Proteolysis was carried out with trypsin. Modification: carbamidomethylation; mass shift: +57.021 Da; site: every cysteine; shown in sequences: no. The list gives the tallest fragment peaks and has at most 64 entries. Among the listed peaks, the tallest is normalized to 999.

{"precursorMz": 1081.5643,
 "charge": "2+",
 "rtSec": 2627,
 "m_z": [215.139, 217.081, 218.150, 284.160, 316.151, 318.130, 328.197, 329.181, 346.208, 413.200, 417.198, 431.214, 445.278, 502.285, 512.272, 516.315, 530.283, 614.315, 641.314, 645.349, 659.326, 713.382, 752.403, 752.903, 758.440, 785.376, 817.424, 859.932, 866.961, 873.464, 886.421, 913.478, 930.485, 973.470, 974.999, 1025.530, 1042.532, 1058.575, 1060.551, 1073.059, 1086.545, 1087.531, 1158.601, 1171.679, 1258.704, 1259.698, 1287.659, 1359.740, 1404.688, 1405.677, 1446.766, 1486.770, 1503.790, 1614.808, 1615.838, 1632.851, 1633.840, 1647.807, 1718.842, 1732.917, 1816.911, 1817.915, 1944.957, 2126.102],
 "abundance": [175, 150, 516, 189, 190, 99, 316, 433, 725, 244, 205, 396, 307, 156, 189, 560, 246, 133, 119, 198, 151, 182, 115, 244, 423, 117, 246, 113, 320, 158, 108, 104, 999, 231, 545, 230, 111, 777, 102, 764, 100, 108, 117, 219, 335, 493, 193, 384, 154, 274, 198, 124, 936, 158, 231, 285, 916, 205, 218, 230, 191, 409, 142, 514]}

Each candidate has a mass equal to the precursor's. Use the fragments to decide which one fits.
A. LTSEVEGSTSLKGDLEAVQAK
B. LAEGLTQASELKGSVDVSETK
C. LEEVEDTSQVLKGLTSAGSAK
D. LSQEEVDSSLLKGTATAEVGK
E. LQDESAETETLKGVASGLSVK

LTSEVEGSTSLKGDLEAVQAK, candidate A. Match counts for b and y ions: 23 for A, 1 for B, 2 for C, 1 for D and 0 for E.

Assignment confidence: 0.99
Identified fragments: 930.485 is y9, 1503.790 is y15, 1058.575 is y10, 1073.059 is p-NH3++, 346.208 is y3, 516.315 is y5, 218.150 is y2, 1259.698 is y12 iso1, 329.181 is y3-NH3, 758.440 is y7, 1817.915 is b18 iso1, 431.214 is b4, 1359.740 is y13, 1258.704 is y12, 328.197 is y3-H2O, 445.278 is y4, 1632.851 is y16, 530.283 is b5, 413.200 is b4-H2O, 1615.838 is y16-NH3, 1171.679 is y11, 417.198 is int(TSEV), 645.349 is y6, 1446.766 is y14, 1816.911 is b18, 316.151 is int(SEV), 512.272 is b5-H2O, 284.160 is b3-H2O, 215.139 is b2, 1614.808 is y16-H2O, 873.464 is y8, 502.285 is a5, 1404.688 is b14, 659.326 is b6, 217.081 is int(SE), 1944.957 is b19, 1486.770 is y15-NH3, 641.314 is b6-H2O, 785.376 is b8-H2O, 752.403 is y15++, 886.421 is b9-H2O, 913.478 is y9-NH3, 1086.545 is b11-H2O, 318.130 is int(TSE)